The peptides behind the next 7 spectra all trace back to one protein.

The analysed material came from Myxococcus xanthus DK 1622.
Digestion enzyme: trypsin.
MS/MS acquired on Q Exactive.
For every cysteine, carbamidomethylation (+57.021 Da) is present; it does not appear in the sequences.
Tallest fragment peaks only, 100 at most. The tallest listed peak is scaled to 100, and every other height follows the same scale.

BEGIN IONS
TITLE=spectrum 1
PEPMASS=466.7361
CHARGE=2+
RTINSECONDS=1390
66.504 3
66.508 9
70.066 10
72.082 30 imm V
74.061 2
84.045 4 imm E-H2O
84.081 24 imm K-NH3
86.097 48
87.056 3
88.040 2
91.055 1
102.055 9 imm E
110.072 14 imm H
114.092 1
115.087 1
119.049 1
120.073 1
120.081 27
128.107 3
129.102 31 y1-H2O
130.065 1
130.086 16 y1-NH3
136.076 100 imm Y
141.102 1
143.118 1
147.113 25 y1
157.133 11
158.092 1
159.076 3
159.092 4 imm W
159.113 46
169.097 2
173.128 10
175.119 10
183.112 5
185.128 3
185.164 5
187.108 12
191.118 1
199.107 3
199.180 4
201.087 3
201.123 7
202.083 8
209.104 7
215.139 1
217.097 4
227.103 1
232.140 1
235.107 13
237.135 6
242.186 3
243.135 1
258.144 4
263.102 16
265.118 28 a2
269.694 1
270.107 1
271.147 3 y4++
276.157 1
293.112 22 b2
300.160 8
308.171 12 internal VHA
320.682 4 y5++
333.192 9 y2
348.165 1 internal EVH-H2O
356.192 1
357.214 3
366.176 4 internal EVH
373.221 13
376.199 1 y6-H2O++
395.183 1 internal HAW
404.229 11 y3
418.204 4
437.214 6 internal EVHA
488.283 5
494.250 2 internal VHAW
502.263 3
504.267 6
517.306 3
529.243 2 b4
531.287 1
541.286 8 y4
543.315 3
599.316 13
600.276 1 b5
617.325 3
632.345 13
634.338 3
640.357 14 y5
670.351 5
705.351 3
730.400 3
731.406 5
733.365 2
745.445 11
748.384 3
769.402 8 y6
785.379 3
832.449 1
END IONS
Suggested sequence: YEVHAWK
Estimated confidence: 99%

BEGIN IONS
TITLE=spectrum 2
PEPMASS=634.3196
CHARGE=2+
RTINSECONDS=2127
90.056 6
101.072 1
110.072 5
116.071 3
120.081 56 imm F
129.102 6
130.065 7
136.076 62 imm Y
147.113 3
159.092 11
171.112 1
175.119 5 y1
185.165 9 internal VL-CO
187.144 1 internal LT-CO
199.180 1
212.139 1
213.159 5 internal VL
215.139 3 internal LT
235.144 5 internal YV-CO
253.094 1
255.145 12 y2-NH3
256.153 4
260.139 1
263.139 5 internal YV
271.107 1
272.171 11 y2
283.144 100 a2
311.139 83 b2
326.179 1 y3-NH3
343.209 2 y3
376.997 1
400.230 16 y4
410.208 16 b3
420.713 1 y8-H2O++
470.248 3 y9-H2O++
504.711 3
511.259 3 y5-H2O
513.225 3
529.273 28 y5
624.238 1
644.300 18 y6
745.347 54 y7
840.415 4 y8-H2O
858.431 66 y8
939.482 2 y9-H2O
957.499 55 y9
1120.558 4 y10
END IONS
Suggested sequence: FYVLTDEGAPR
Estimated confidence: 99%

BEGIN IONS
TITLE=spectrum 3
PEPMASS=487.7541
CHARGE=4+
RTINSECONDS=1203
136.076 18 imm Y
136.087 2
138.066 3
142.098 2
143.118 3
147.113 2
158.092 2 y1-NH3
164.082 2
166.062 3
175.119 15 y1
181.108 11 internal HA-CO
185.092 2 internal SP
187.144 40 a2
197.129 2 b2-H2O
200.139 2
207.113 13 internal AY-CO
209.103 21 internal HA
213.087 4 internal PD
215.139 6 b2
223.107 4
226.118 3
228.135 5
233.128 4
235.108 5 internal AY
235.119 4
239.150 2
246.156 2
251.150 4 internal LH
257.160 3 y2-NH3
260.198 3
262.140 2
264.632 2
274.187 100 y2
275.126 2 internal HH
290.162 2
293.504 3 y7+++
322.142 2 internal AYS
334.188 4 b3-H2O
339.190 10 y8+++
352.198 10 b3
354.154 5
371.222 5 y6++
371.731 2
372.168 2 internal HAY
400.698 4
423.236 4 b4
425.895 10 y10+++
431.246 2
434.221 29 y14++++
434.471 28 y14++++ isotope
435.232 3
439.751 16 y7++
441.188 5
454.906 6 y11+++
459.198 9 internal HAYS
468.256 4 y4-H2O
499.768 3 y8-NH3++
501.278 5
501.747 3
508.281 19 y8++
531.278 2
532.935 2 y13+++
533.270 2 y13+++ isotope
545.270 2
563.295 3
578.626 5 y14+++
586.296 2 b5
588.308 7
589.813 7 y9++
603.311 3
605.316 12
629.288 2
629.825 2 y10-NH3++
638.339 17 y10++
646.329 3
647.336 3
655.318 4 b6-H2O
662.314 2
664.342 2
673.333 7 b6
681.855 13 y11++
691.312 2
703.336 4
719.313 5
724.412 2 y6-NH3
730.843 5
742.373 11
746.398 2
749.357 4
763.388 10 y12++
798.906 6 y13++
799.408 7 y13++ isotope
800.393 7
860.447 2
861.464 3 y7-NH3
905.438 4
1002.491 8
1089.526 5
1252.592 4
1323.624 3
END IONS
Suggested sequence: TLHAYSPYHHVRPDVR
Estimated confidence: 99%

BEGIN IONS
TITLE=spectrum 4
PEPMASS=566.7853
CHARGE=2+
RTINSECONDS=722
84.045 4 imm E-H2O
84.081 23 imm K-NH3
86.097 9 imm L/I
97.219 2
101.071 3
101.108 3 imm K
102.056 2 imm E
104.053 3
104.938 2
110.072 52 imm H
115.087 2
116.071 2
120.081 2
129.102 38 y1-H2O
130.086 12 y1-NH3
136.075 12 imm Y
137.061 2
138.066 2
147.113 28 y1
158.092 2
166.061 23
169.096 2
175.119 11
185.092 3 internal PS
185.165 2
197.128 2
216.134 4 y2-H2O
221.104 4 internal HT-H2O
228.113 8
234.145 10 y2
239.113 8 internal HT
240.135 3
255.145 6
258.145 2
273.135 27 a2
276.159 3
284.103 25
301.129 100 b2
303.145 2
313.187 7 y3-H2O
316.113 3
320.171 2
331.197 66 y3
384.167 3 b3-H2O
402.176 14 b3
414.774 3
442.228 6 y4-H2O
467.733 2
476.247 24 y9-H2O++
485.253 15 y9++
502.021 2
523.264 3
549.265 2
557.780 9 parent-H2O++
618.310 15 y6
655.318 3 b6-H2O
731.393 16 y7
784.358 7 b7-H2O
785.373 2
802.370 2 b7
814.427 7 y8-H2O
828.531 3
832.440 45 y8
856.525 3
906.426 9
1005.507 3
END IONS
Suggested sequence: YHTLGTEPSK
Estimated confidence: 99%

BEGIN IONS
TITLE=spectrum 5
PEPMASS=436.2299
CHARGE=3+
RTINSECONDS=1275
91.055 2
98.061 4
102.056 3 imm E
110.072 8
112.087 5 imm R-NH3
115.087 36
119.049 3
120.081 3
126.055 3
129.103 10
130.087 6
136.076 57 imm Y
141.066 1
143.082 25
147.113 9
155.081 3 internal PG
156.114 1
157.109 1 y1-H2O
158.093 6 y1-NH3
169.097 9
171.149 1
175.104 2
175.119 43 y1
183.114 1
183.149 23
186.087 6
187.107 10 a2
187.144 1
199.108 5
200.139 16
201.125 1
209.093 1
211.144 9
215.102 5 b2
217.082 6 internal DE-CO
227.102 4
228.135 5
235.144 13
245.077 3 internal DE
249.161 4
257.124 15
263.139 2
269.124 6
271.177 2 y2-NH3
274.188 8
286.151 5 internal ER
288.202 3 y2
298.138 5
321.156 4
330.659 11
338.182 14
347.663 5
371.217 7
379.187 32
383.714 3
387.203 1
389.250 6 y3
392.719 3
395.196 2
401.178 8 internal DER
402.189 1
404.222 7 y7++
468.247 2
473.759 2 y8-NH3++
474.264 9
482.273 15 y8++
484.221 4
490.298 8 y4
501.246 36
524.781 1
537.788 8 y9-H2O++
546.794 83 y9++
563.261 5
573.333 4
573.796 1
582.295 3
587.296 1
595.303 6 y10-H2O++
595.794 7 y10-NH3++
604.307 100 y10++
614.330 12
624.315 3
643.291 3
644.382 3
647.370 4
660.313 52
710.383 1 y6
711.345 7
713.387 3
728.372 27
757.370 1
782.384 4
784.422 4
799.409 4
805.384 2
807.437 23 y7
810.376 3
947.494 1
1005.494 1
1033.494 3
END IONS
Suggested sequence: VDERPGYTTIR
Estimated confidence: 99%
Probably mixed in: AANIYYR/2 at m/z 435.73, with 143.082 is b2; 257.124 is b3; 338.182 is y2; 501.246 is y3; 614.330 is y4; 728.372 is y5; 799.409 is y6

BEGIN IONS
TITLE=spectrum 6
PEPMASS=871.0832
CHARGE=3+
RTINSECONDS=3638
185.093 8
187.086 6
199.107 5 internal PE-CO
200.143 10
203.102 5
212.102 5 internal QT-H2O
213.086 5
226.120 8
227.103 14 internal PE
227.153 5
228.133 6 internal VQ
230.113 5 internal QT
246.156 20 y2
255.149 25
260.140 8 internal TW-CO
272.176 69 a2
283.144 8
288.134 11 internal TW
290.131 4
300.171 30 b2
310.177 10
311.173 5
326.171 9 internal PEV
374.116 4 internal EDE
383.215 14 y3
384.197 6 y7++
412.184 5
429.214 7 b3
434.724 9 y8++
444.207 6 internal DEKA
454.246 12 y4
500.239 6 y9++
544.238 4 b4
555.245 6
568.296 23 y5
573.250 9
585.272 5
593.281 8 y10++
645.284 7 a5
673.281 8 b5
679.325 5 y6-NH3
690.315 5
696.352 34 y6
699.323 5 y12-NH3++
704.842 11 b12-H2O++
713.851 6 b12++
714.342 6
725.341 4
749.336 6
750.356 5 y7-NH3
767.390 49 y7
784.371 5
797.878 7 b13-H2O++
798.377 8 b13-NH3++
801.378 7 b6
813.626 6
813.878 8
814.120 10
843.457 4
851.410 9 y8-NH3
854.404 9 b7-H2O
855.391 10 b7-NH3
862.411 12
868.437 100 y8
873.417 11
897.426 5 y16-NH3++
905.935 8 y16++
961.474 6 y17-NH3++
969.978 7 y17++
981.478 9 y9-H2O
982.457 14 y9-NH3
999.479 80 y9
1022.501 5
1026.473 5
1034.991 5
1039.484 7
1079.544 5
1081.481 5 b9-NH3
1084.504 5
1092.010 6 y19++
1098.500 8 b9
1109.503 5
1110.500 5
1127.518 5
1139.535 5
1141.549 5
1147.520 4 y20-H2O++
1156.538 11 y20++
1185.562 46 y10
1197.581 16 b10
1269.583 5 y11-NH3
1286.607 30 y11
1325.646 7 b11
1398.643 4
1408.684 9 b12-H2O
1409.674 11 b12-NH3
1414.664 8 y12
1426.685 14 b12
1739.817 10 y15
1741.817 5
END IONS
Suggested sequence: WLEDEKAPEVQTWMTAQNAHAR
Estimated confidence: 99%

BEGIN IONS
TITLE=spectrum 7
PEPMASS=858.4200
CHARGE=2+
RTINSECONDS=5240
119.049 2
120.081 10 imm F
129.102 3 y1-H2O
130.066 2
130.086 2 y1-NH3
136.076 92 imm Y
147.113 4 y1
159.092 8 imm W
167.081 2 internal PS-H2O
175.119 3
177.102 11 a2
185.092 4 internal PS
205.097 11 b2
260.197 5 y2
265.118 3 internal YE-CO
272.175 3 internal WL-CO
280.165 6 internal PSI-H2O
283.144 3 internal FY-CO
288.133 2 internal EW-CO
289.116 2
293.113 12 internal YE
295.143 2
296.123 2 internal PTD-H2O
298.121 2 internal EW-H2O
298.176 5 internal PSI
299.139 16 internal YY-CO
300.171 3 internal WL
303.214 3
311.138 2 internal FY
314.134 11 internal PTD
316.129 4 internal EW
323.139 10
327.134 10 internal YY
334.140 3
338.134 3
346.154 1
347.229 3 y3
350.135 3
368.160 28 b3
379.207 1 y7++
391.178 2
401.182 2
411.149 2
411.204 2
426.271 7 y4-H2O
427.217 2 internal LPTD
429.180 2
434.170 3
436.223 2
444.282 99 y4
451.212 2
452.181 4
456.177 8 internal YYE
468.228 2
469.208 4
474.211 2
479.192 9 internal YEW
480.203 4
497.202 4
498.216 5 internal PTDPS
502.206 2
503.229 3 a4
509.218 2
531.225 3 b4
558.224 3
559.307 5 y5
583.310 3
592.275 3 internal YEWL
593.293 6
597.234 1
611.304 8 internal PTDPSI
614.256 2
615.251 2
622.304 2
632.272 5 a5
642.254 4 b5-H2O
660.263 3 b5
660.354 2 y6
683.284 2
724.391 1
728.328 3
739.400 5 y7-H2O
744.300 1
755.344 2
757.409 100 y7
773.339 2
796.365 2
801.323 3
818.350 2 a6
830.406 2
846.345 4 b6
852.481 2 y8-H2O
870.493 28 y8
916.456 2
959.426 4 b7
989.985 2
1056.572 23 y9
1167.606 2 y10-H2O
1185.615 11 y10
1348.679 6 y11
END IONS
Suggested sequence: GFYYEWLPTDPSIK
Estimated confidence: 99%

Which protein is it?
prolyl oligopeptidase (pep, Q1DAS8).

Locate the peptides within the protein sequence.
WLEDEKAPEVQTWMTAQNAHAR (26-47), GFYYEWLPTDPSIK (181-194), VDERPGYTTIR (195-205), YHTLGTEPSK (206-215), YEVHAWK (275-281), FYVLTDEGAPR (284-294), TLHAYSPYHHVRPDVR (589-604).

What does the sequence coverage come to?
The coverage comes to 91 of 689 residues, or 13%.